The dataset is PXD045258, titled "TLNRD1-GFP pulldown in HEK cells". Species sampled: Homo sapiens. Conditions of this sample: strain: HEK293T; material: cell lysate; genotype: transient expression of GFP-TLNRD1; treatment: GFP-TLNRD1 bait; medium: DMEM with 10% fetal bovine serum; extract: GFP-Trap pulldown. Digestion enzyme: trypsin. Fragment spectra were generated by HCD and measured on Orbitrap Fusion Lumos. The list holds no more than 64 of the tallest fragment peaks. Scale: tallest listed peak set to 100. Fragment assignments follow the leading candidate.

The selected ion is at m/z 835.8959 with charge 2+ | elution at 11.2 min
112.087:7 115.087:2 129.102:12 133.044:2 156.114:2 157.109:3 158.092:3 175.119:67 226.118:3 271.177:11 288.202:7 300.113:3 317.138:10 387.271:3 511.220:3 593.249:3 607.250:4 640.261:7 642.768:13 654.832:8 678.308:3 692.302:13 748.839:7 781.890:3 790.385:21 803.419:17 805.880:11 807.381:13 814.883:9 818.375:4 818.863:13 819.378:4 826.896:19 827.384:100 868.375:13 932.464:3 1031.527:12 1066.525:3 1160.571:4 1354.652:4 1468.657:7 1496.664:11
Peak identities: y1 +R (175.12); y2 +L (288.20); y3 +V (387.27); y7 (803.42); y8 +E (932.46); y9 +V (1031.53); y10 +E (1160.57); y11 +H(cam) (1354.65); b2 +C(cam)R (317.14); b3 +H(cam) (511.22); b4 +E (640.26); b6 +VE (868.38); b9++ +QGC(cam) (607.25); b10++ +A (642.77); b11++ +V (692.30); b12 +L (1496.66); b12++ (748.84); y1-H2O (157.11); y1-NH3 (158.09); y2-NH3 (271.18); b2-NH3 (300.11); a1 (133.04); precursor-H2O++ (826.90); precursor-NH3++ (827.38); Imm-R-NH3 (112.09)
Candidates:
- C(cam)RH(cam)EVEQGC(cam)AVLR	90%
Formula: C66H111N25O22S2; Calculated mass: 1669.7777 Da; Share of listed intensity explained: 74%; Cleavages seen: 9 of 12; Protein's organism: Homo sapiens; Neutral mass: 1669.777 Da; Order taken from the database: C1-R2, Q7-C9